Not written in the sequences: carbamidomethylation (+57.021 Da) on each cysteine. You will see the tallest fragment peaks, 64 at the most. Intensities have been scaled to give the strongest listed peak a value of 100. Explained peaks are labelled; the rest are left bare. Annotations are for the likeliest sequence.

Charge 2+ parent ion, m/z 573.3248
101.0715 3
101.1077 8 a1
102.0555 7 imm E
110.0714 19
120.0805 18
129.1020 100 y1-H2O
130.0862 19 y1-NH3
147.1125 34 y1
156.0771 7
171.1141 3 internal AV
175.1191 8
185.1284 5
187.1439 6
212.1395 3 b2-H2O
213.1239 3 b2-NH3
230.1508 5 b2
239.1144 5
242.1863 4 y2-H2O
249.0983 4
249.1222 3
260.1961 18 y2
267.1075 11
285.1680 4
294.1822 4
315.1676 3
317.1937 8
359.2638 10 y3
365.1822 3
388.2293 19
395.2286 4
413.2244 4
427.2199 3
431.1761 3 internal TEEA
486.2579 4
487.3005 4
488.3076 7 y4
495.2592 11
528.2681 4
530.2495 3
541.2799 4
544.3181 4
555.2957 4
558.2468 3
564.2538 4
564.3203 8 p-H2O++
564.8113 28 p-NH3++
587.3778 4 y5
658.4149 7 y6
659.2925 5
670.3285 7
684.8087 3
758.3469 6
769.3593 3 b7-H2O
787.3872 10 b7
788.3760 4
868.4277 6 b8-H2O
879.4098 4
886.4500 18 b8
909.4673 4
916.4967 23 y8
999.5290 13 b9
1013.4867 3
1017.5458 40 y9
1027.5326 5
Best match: KTEEAVEVLK [high]
Modified residues: none | Monoisotopic mass: 1144.6340 Da | Precursor error: +1.0 ppm | Cleavages seen: 8 of 9 | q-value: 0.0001 | Order taken from the database: none

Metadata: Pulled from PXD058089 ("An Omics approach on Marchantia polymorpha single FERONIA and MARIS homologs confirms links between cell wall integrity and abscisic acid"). Material from Marchantia polymorpha was analysed. The sample: run type: fraction series; material: thallus with rhizoids; pooled conditions: Tak-1, Tak-2, Mpfer-1, Mpmri-1; extract: strong cation exchange fractionation; fraction: SCX fraction 7. Proteins were subjected to digestion with trypsin. The instrument was Q Exactive Plus, and the fragmentation method was HCD.